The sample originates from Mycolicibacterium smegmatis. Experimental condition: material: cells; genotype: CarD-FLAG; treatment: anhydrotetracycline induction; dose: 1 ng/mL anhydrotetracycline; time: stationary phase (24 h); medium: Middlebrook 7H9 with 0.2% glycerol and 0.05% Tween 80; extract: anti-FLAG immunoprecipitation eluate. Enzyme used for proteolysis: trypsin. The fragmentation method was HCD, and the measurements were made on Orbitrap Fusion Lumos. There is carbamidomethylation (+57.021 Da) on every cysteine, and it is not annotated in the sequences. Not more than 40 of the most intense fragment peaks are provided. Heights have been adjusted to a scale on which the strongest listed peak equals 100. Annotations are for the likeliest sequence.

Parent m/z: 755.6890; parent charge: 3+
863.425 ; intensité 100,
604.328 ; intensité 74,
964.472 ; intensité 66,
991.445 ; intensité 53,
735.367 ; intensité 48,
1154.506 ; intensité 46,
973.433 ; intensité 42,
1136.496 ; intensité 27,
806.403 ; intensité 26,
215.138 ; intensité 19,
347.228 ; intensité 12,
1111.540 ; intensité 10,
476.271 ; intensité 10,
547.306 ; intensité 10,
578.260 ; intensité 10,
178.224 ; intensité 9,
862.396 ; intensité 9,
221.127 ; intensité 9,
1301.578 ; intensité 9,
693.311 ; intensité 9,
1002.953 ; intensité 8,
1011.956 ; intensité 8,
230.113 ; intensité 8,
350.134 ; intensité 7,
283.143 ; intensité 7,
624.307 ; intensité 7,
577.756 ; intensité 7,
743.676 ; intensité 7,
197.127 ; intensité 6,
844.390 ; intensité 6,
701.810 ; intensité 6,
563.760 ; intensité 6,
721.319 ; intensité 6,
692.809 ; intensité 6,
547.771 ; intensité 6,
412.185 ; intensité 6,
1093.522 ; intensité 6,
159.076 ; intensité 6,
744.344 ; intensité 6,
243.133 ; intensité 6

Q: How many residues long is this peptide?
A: Residues: 20.

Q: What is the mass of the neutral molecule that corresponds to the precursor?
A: Result 2264.045 Da; calc: (m/z − 1.00728) × 3.

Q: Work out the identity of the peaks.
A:
863.425: y9
604.328: y6
964.472: y10
991.445: b8
735.367: y7
1154.506: b9
973.433: b8-H2O
1136.496: b9-H2O
806.403: y8
215.138: a2
347.228: y3
1111.540: y11
476.271: y4
547.306: y5
578.260: b9++ isotope
862.396: b7
1301.578: b10
693.311: b11-H2O++ isotope
1002.953: y18-H2O++
1011.956: y18++
230.113: TGA internal
350.134: YGE internal
624.307: b5-H2O
577.756: b9++
844.390: b7-H2O
701.810: b11++
721.319: b12-H2O++
692.809: b11-H2O++
412.185: YFT internal
1093.522: y11-H2O
159.076: TG internal
243.133: b2

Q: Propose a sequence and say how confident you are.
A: ELQDRYGEYFTGAMGAESIK (0.99)

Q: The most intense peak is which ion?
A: The annotation at m/z 863.425 is y9, which stands for the last 9 residues (GAMGAESIK), charge 1+.

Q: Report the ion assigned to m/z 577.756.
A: m/z 577.756 = b9++; the first 9 residues (ELQDRYGEY), charge 2+.

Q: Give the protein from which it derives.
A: DNA-directed RNA polymerase subunit beta' (rpoC, A0QS66), residues 243 to 262.

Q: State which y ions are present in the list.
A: y3, y4, y5, y6, y7, y8, y9, y10, y11 and y18.